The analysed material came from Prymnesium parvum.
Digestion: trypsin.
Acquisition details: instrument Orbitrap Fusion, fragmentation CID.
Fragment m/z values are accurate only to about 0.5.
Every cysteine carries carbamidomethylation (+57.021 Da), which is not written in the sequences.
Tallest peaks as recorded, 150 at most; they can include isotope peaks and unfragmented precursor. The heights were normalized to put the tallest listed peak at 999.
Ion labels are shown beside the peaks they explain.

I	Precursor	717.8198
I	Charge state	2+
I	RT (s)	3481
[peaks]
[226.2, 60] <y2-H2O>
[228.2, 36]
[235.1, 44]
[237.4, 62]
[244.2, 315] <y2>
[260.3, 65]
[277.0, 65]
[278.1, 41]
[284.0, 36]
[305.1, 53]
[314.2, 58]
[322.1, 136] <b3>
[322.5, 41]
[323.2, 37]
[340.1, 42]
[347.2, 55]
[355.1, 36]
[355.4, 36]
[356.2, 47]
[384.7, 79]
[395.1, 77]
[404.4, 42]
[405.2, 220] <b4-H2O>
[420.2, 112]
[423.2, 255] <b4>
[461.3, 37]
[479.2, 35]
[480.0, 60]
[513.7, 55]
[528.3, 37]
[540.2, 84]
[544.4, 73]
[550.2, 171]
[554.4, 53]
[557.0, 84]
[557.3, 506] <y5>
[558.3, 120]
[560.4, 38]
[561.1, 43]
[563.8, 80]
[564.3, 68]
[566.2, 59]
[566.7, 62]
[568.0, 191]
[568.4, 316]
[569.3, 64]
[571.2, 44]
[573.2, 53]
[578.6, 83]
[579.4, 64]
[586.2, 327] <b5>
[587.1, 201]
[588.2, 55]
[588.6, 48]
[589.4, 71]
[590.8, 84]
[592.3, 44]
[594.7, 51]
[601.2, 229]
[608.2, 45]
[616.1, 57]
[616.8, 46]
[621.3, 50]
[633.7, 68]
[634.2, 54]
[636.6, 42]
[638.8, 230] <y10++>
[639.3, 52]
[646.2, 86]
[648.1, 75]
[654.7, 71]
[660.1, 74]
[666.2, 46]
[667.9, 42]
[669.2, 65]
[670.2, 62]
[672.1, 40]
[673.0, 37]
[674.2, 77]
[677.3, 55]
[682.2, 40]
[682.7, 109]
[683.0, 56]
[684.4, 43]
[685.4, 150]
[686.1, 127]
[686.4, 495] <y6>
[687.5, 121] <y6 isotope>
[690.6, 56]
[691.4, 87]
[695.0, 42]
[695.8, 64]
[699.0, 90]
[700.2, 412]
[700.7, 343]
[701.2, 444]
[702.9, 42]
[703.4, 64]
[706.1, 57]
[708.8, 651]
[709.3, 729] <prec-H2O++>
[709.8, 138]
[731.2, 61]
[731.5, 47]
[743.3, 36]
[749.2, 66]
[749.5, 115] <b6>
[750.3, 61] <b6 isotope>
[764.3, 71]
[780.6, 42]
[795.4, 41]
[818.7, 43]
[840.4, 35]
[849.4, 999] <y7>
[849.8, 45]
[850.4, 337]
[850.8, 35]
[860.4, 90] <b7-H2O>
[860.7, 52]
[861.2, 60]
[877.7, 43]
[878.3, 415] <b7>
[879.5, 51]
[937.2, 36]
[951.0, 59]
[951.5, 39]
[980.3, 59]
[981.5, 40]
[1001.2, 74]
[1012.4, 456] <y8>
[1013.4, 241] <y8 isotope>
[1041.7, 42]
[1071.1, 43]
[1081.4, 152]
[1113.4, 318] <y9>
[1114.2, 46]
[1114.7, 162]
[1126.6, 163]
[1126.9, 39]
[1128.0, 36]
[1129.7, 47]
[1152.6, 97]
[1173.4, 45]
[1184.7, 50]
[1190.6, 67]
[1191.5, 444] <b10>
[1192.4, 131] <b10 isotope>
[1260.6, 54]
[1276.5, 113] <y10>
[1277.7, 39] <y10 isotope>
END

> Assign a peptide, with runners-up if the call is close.
SAYTYYEPTDPK
Confidence: secure, 99%